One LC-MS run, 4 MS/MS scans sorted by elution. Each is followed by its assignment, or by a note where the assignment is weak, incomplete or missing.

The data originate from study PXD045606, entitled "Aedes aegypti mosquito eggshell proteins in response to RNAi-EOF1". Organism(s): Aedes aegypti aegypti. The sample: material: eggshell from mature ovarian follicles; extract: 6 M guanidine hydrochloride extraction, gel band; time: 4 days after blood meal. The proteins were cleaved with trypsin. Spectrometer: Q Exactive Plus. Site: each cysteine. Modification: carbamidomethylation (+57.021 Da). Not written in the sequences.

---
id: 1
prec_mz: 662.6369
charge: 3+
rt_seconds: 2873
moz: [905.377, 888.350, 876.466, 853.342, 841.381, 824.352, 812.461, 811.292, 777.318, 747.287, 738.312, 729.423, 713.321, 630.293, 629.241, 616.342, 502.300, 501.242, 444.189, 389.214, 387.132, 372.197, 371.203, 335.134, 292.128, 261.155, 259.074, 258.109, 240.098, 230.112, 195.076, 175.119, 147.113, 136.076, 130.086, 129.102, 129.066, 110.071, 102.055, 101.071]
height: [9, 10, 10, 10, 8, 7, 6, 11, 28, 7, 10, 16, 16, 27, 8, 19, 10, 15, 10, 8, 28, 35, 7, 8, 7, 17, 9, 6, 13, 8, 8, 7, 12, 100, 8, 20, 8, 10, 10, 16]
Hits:
  QEMFDFYREVIDEHK (confidence 55%)
Observed mass: 1984.889 Da
Peak assignments: 136.076: Imm-Y; 129.102: y1-H2O; 101.071: a1; 240.098: b2-H2O; 147.113: y1; 110.071: Imm-H; 102.055: Imm-E; 130.086: y1-NH3; 230.112: a2; 258.109: b2

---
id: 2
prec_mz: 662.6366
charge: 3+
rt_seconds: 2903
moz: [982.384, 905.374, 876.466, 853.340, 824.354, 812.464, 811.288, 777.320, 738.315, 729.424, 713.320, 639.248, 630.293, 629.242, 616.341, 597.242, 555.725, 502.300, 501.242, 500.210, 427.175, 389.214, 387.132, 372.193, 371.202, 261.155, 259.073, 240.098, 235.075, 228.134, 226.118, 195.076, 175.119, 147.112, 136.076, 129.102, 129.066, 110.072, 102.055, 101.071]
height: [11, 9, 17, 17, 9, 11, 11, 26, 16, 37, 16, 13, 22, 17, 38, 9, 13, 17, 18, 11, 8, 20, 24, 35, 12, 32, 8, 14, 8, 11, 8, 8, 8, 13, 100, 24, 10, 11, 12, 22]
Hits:
  WGRSGGGMFSTNDVMQQK (confidence 50%)
Observed mass: 1984.888 Da
Peak assignments: 129.102: y1-H2O; 101.071: Imm-Q; 713.320: y13-NH3++; 147.112: y1

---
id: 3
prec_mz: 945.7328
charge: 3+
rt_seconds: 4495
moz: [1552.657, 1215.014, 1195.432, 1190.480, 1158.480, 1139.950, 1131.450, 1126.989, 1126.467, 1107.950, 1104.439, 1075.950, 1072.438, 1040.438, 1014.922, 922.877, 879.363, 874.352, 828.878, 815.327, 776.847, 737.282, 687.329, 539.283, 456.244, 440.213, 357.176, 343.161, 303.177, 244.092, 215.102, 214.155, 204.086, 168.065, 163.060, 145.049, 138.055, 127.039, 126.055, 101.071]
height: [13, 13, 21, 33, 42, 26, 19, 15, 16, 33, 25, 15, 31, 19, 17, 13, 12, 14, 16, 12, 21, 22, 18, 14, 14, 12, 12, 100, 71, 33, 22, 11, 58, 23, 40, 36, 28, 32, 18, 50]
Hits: no reliable match
Observed mass: 2834.177 Da

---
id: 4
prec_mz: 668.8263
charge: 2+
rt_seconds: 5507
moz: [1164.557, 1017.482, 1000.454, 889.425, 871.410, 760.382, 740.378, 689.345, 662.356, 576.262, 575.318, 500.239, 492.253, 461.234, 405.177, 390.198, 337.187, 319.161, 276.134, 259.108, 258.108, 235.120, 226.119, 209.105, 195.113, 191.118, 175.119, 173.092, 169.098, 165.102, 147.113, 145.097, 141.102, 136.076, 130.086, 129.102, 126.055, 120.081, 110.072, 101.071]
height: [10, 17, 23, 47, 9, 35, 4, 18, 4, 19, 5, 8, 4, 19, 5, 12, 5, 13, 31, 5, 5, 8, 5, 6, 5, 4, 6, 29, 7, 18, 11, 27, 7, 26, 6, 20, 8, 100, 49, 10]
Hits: none found
Observed mass: 1335.638 Da